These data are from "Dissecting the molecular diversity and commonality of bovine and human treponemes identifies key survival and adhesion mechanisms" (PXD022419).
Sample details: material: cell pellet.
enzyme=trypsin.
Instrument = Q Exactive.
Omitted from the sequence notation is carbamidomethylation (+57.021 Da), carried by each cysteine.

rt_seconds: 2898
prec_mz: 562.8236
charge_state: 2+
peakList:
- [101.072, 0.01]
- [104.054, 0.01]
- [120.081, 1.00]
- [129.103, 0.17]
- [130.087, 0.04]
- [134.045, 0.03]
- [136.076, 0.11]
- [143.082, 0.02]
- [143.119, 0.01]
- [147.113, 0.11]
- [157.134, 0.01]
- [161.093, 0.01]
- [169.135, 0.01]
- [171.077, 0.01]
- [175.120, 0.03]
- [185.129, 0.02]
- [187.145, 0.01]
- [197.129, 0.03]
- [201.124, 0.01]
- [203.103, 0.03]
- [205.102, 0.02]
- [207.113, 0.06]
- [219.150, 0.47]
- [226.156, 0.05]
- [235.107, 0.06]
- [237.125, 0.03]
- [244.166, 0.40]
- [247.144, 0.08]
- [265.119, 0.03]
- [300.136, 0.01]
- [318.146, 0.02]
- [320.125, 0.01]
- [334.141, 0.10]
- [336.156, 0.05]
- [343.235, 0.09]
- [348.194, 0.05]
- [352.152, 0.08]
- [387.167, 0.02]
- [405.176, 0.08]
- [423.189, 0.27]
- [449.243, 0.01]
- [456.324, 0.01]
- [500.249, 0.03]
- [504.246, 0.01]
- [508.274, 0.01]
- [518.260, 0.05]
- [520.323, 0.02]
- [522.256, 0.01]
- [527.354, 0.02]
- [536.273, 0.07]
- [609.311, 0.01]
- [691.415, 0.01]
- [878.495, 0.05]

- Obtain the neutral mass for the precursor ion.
  Computed: 1123.633 Da. Method: (m/z − 1.00728) × 2.

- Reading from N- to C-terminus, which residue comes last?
  Lysine, written K.

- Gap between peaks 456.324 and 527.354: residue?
  Gap: 71.030 | Match: alanine (A) | Residue mass: 71.037

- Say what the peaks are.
  147.113 (y1) | 244.166 (y2) | 343.235 (y3) | 456.324 (y4) | 527.354 (y5) | 878.495 (y8) | 247.144 (b2) | 129.103 (y1-H2O) | 130.087 (y1-NH3) | 226.156 (y2-H2O) | 219.150 (a2) | 157.134 (int AI-CO) | 169.135 (int VP-CO) | 185.129 (int AI) | 197.129 (int VP) | 207.113 (int FS-CO) | 235.107 (int FS) | 237.125 (int TY-CO) | 265.119 (int TY) | 318.146 (int FST-H2O) | 334.141 (int STY-H2O) | 336.156 (int FST) | 348.194 (int YAI) | 352.152 (int STY) | 423.189 (int STYA) | 449.243 (int TYAI) | 120.081 (imm F) | 136.076 (imm Y)

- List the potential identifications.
  1. VFSTYAIVPK - 0.99

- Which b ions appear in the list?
  b2.